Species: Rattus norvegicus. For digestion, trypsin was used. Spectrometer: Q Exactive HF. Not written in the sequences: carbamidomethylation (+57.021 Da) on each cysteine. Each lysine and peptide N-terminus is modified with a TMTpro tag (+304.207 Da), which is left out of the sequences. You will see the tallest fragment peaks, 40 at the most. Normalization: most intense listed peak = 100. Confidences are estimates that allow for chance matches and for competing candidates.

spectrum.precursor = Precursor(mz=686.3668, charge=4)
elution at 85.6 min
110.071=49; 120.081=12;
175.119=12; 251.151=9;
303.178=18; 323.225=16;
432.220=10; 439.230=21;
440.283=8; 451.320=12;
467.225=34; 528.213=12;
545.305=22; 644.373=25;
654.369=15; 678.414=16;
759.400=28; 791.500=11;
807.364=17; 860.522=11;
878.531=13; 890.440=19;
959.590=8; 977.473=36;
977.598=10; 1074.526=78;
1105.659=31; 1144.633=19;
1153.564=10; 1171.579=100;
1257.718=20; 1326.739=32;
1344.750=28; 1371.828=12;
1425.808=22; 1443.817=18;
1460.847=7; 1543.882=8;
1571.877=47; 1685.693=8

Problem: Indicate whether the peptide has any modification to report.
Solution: No, there is none to report.

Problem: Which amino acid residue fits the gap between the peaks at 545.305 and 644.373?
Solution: Observed 99.068, residue mass 99.068, matched to valine (V).

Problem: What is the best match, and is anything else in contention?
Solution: TDLHPIYISVQPPSMDVLEQR (99%)

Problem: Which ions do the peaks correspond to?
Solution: imm. H at 110.071, y1 at 175.119, internal-LH at 251.151, y2 at 303.178, y3 at 432.220, internal-PPSMD at 528.213, y4 at 545.305, y5 at 644.373, y6 at 759.400, y7 at 890.440, y8 at 977.473, y9 at 1074.526, b7 at 1144.633, y10-H2O at 1153.564, y10 at 1171.579, b8 at 1257.718, b9-H2O at 1326.739, b9 at 1344.750, b10-H2O at 1425.808, b10 at 1443.817, a11 at 1543.882, b11 at 1571.877

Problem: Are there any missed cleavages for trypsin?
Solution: None present.